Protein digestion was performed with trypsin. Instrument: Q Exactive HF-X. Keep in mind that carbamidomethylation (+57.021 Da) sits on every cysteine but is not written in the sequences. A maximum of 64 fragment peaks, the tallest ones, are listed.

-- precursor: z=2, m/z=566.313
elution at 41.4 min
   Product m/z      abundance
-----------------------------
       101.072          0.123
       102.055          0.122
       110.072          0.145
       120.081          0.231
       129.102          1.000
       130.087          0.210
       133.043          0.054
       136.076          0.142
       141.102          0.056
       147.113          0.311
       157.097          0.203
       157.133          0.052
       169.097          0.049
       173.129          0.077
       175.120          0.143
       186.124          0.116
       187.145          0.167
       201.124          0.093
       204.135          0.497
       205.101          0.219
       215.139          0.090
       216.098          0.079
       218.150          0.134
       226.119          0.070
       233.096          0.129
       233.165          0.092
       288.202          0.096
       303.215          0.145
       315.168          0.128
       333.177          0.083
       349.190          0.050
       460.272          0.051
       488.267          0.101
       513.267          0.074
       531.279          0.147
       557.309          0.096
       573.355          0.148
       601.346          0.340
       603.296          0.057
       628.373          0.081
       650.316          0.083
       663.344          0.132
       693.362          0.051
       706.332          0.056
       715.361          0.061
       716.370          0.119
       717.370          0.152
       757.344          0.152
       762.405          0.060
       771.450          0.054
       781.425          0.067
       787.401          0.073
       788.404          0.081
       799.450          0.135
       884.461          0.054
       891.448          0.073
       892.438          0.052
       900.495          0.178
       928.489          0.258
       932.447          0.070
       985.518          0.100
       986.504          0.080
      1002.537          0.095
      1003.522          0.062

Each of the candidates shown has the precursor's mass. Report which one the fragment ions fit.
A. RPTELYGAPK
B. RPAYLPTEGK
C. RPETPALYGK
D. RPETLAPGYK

B, that is, RPAYLPTEGK.

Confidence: 99%
Fragment assignments: 129.102 [y1-H2O]; 204.135 [y2]; 601.346 [b5]; 147.113 [y1]; 928.489 [b8]; 130.087 [y1-NH3]; 900.495 [a8]; 573.355 [a5]; 531.279 [y5]; 136.076 [imm. Y]; 799.450 [b7]; 315.168 [y3-H2O]; 102.055 [imm. E]; 186.124 [y2-H2O]; 488.267 [b4]; 985.518 [b9]; 557.309 [precursor-H2O++]; 333.177 [y3]; 513.267 [y5-H2O]; 771.450 [a7]